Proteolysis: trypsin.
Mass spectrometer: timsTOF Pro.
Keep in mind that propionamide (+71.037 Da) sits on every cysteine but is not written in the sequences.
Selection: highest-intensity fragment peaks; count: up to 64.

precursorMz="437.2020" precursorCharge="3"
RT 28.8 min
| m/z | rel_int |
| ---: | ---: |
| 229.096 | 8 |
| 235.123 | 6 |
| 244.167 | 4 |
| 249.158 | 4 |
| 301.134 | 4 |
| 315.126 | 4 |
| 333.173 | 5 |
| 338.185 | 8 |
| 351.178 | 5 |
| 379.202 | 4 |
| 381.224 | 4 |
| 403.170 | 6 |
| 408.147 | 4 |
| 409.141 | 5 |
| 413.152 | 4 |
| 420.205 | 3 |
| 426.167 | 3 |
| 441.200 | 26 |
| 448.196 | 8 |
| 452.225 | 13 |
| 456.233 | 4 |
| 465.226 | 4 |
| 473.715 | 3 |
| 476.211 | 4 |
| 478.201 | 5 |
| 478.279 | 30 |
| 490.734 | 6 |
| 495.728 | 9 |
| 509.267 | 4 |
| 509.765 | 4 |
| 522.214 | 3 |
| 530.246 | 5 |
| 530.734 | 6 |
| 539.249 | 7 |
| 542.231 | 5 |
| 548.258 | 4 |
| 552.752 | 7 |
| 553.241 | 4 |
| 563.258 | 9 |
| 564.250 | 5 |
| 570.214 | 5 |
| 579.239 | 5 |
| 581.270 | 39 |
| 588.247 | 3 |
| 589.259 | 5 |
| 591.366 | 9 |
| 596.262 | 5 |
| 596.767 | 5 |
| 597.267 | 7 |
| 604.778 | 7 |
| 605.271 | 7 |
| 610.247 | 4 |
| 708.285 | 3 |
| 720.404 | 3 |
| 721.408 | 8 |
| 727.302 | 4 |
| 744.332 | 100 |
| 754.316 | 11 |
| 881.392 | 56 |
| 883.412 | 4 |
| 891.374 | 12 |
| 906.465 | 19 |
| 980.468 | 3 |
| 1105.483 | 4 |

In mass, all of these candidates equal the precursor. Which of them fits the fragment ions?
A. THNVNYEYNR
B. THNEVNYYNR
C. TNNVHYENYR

C
Count of matched b and y ions: 4 for A, 3 for B and 9 for C.

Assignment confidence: high, 99%
Assignments: y2 at 338.185; y3 at 452.225; y4 at 581.270; y5 at 744.332; y6 at 881.392; y6^2 at 441.200; y7 at 980.468; y7^2 at 490.734; y9^2 at 604.778; y4-18 at 563.258; y5-17 at 727.302; y9-17^2 at 596.262; b5-18 at 548.258; b8-17^2 at 478.201; int. NN at 229.096; int. NVH at 351.178; y9-17^2 13C at 596.767; y9-17^2 13C2 at 597.267